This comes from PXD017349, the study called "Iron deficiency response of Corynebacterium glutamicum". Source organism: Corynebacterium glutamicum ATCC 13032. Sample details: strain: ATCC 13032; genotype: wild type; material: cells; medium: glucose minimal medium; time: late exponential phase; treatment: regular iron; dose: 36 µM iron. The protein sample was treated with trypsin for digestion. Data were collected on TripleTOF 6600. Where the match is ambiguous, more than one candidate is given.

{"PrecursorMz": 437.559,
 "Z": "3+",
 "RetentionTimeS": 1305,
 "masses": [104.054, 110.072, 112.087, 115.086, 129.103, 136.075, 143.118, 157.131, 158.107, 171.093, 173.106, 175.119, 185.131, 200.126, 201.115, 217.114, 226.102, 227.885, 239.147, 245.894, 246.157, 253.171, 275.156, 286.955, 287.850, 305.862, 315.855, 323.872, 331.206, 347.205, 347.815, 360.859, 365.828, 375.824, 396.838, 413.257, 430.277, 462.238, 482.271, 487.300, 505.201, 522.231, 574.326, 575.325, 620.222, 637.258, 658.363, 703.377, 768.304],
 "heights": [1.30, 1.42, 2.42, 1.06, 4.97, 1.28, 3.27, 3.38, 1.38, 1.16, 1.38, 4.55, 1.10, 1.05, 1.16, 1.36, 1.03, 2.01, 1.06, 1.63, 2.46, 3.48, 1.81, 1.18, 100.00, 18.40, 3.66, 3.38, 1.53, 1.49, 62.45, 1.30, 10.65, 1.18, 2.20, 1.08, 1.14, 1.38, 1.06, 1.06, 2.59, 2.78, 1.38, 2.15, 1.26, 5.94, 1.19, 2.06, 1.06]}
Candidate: RYSDDMIVRR (prob. 90%)
Mods: none
Elemental formula: C54H91N19O17S
Protein match: Large ribosomal subunit protein uL2 (rplB, Q8NT05)
Protein positions: 262-271
Species: Corynebacterium glutamicum
Measured neutral mass: 1309.655 Da
Annotated peaks:
104.054	imm M
112.087	imm R-NH3
136.075	imm Y
175.119	y(1)
413.257	y(3)-NH3
505.201	b(4)-NH3
522.231	b(4)
620.222	b(5)-NH3
637.258	b(5)
768.304	b(6)